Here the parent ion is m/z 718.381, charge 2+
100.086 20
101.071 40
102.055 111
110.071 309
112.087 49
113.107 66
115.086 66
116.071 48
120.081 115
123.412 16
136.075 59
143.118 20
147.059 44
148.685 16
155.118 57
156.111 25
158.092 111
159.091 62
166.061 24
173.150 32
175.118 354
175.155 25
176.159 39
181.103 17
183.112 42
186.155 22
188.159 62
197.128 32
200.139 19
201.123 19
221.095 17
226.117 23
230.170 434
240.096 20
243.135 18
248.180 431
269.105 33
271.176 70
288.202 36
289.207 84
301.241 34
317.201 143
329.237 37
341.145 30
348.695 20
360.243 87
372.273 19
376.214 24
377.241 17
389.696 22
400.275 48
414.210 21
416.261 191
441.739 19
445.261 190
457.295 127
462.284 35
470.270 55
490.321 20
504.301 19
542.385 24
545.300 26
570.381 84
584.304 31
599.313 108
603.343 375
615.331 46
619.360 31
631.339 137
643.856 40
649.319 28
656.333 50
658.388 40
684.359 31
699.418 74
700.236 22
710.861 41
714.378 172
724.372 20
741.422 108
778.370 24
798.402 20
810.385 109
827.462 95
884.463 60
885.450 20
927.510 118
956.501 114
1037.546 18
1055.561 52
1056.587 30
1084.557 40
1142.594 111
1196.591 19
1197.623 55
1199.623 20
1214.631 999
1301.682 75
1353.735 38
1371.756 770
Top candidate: (tmt)-SQWM(ox)LEQLR 99%
Modifications: a TMT 6/10/11-plex tag on the N-terminus and oxidation on M4; Chemical formula: C60[13C]4H103N16[15N]O18S; Bond coverage: 8 of 8; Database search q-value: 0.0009; Taxon: Mus musculus; Residues the ladder does not order: none
Identified fragments:
Q immonium 101.071
E immonium 102.055
R-NH3 immonium 112.087
y1-NH3 158.092
W immonium 159.091
y1 175.118
cleaved tag 230.170
y2-NH3 271.176
y2 288.202
a1 289.207
b1 317.201
y3 416.261
b2 445.261
y4 545.300
a3 603.343
b3 631.339
y5 658.388
b4-CH4SO 714.378
y6-CH4SO 741.422
b4 778.370
b5-CH4SO 827.462
b6-CH4SO 956.501
y8-CH4SO 1055.561
b7-CH4SO 1084.557

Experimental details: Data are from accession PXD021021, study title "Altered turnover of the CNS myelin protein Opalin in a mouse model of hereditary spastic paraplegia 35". The sample under study is from Mus musculus. The sample: material: brain myelin; mixed conditions: wild type and FA2H knockout at 6, 13 and 17 months. The digestion used trypsin. What were the spectra measured on? LTQ Orbitrap Velos. These are deconvoluted peaks, so an ion of higher charge, the precursor included, can appear at its 1+ m/z.